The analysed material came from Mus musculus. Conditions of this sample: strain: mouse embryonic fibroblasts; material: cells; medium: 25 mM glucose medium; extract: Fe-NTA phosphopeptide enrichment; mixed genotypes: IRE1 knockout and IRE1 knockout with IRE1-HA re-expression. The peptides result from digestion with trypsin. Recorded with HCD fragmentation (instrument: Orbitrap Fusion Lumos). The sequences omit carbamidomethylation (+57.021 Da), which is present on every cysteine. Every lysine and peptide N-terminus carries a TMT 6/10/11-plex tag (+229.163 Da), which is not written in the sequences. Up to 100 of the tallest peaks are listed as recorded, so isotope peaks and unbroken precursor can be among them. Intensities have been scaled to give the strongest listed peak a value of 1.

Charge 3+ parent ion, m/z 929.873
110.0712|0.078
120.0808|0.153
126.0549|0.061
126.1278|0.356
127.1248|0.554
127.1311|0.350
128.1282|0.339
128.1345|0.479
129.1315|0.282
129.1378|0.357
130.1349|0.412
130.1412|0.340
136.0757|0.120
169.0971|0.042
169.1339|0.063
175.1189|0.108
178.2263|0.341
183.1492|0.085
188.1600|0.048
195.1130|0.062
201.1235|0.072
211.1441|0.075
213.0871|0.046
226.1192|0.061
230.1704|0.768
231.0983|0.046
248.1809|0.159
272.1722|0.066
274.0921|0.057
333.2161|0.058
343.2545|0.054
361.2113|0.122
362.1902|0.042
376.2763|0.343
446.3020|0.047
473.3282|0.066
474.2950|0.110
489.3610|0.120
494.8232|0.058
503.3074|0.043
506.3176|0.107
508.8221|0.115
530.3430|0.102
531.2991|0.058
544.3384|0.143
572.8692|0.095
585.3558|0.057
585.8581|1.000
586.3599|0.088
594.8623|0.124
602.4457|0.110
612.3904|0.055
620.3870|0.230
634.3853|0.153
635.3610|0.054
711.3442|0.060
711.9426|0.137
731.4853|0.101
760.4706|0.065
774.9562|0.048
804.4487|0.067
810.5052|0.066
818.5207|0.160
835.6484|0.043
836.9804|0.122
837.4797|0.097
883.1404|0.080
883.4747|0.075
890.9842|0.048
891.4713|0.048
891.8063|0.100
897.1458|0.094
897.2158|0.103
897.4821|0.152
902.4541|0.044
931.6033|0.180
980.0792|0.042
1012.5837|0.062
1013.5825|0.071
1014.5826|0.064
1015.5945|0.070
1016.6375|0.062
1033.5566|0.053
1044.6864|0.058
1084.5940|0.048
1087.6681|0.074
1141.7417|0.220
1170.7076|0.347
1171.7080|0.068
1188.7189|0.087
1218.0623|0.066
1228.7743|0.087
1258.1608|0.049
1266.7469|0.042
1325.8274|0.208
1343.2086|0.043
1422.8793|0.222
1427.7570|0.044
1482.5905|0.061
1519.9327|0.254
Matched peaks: y1 +K (376.28); y2 +L (489.36); y3 +L (602.45); y4 +E (731.49); y5 +S (818.52); y6 +L (931.60); y7 +L (1044.69); y8 +P (1141.74); y9 +S (1228.77); y10 +P (1325.83); y11 +P (1422.88); y11++ (711.94); y12 +P (1519.93); y12++ (760.47); b1 +M (361.21); b2 +L (474.30); b5 +GQK (1016.64); b5++ (508.82); b6 +A (1087.67); b6++ (544.34); b7-H3PO4 (1170.71); b7-H3PO4++ (585.86); b8-H3PO4++ (634.39); b11-H3PO4++ (774.96); b15-H3PO4++ (980.08); b16-H2O++ (1084.59); a1 (333.22); a2 (446.30); precursor-H3PO4+++ (897.22); int. PL-CO (183.15); int. PP (195.11); int. LS (201.12); int. PL (211.14); intact tag (230.17); reporter (126.13); reporter (127.12); reporter (127.13); reporter (128.13); reporter (128.13); reporter (129.13); reporter (129.14); reporter (130.13); reporter (130.14); b7-H3PO4++ 13C (586.36); b7-H3PO4 13C (1171.71)
What it could be:
1. MLGQKAT[Phospho]PPPSPLLSELLK 99%
PTMs: phosphorylation on T7
Protein match: Bromodomain-containing protein 8 (Brd8, Q8R3B7)
Protein positions: 258-276
Neutral mass: 2786.597 Da
Stretches of unproven order: G3-K5